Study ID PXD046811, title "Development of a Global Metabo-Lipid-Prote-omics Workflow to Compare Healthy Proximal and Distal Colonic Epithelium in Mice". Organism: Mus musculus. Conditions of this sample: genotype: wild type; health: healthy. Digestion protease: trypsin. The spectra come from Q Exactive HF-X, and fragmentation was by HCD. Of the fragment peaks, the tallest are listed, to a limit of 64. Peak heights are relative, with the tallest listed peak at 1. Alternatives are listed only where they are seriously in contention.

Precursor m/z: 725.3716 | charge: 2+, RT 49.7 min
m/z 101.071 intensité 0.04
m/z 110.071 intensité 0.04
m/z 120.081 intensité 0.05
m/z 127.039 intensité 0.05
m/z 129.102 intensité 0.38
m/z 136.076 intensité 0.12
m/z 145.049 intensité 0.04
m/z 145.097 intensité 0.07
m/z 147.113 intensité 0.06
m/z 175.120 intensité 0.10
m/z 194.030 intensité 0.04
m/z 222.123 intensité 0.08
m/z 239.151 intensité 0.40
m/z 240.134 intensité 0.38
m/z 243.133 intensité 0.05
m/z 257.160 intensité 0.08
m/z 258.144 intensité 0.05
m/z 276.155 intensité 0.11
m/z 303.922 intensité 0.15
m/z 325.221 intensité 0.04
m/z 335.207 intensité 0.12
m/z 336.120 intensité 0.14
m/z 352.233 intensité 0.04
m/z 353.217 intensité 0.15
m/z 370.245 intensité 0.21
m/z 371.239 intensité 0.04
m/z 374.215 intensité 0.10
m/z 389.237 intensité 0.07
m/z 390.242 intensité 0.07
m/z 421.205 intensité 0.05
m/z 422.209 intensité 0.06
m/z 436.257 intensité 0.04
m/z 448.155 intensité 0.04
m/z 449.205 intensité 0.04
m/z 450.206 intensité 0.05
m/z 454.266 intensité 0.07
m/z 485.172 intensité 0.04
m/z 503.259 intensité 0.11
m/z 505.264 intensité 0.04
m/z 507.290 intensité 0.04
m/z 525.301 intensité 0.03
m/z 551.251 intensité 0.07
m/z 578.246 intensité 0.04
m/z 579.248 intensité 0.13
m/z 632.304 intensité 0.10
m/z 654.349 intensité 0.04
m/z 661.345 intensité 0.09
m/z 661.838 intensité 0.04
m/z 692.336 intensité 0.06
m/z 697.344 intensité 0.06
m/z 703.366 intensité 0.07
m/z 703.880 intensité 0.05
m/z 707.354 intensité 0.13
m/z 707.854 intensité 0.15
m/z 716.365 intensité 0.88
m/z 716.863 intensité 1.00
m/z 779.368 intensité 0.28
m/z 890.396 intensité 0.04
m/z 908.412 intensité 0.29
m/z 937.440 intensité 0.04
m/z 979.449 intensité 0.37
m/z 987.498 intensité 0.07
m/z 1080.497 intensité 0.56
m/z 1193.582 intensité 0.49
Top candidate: QKLTAEFEEAQR
P(correct): 0.99
Molecular formula: C62H100N18O22; Monoisotopic mass: 1448.7260 Da; Precursor error: +1.9 ppm; Intensity explained: 67%; Cleavages seen: 10 of 11; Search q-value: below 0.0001; Organism: Mus musculus
Marked peaks: a1 = 101.071; Imm-F = 120.081; y1 = 175.120; b2-H2O = 239.151; b2-NH3 = 240.134; b2 = 257.160; b3-H2O = 352.233; b3-NH3 = 353.217; b3 = 370.245; y3 = 374.215; internal TAEF = 449.205; b4-NH3 = 454.266; y4 = 503.259; b5-NH3 = 525.301; y5 = 632.304; b6-NH3 = 654.349; y11++ = 661.345; parent-H2O++ = 716.365; parent-NH3++ = 716.863; y6 = 779.368; y7-H2O = 890.396; y7 = 908.412; y8 = 979.449; y9 = 1080.497; y10 = 1193.582